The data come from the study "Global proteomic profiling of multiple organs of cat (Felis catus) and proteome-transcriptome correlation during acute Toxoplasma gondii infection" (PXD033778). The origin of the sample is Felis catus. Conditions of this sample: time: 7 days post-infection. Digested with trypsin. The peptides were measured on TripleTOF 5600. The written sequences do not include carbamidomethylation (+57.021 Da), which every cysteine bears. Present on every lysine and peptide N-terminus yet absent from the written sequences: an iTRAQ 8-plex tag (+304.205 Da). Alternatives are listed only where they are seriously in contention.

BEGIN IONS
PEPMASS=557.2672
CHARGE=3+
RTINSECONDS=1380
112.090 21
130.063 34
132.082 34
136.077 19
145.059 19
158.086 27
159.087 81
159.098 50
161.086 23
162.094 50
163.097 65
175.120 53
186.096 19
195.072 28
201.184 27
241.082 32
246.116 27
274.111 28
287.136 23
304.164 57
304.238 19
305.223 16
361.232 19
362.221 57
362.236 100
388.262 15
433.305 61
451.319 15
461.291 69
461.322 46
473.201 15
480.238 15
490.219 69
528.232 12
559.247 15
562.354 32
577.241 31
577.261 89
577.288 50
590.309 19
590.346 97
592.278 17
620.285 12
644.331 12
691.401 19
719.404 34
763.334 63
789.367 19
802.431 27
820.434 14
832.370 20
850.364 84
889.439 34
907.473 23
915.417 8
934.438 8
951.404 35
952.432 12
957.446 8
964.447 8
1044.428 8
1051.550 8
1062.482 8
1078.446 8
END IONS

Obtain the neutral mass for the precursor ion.
The value is 1668.780 Da, the product of (m/z − 1.00728) and 3.

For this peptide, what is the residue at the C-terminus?
Arginine, symbol R.

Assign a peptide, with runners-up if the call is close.
- GVEETSWSGEER	99%

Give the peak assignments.
y1 (175.120), y2-17 (287.136), y2 (304.164), b1 (362.236), a2 (433.305), y4-17 (473.201), y4 (490.219), y5-18 (559.247), a3 (562.354), y5 (577.261), b3 (590.346), y6 (763.334), b5-18 (802.431), b5 (820.434), y7-18 (832.370), y7 (850.364), b6 (907.473), y8 (951.404)

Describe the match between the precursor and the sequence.
The deviation from the calculated m/z of 557.2705 is -6.0 ppm.

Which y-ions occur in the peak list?
y1, y2, y4, y5, y6, y7 and y8.

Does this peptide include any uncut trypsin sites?
Zero.

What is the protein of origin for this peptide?
SFR19-like C-terminal domain-containing protein (SCAF1, A0ABI7ZMW9), residues 969 to 980.